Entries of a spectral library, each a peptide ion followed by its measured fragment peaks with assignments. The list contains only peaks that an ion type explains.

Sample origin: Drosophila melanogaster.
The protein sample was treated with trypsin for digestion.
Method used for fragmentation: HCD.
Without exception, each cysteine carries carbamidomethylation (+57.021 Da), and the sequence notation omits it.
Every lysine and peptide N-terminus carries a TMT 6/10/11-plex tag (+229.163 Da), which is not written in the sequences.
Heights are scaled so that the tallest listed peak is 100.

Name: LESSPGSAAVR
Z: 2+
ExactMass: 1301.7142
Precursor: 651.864
MZ: [112.087, 155.082, 158.093, 175.119, 224.103, 230.170, 242.114, 257.161, 274.188, 313.151, 315.260, 328.199, 343.255, 384.188, 444.303, 472.298, 483.257, 531.336, 559.330, 618.367, 628.351, 640.343, 642.860, 646.362, 657.369, 744.401, 800.436, 831.433, 859.473, 869.459, 887.469, 930.514, 940.495, 942.463, 958.505, 960.476, 1001.547, 1029.543, 1128.605]
int: [9, 7, 19, 89, 15, 100, 12, 15, 6, 7, 31, 8, 30, 12, 12, 34, 7, 7, 21, 16, 16, 15, 12, 61, 34, 16, 21, 41, 10, 16, 28, 10, 7, 7, 32, 44, 6, 35, 7]
annotation: ["immonium R-NH3", "PG internal", "y1-NH3", "y1", "SPG-H2O internal", "whole tag", "SPG internal", "y2-NH3", "y2", "PGSA internal", "a1", "y3-NH3", "b1", "PGSAA internal", "a2", "b2", "PGSAAV internal", "a3", "b3", "a4", "b4-H2O", "y7-NH3", "p-H2O^2", "b4", "y7", "y8", "b6", "y9", "a7", "b7-H2O", "b7", "a8", "b8-H2O", "y10-H2O", "b8", "y10", "a9", "b9", "b10"]
Confidence: 99%

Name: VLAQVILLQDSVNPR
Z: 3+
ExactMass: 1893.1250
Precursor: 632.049
MZ: [175.119, 230.170, 255.146, 272.172, 329.240, 386.216, 442.324, 513.361, 572.316, 613.425, 641.419, 687.344, 740.488, 798.375, 815.402, 853.571, 928.486, 1041.571]
int: [29, 53, 16, 14, 12, 8, 17, 26, 30, 8, 100, 22, 73, 10, 28, 24, 29, 16]
annotation: ["y1", "whole tag", "y2-NH3", "y2", "b1", "y3", "b2", "b3", "y5", "a4", "b4", "y6", "b5", "y7-NH3", "y7", "b6", "y8", "y9"]
Confidence: 99%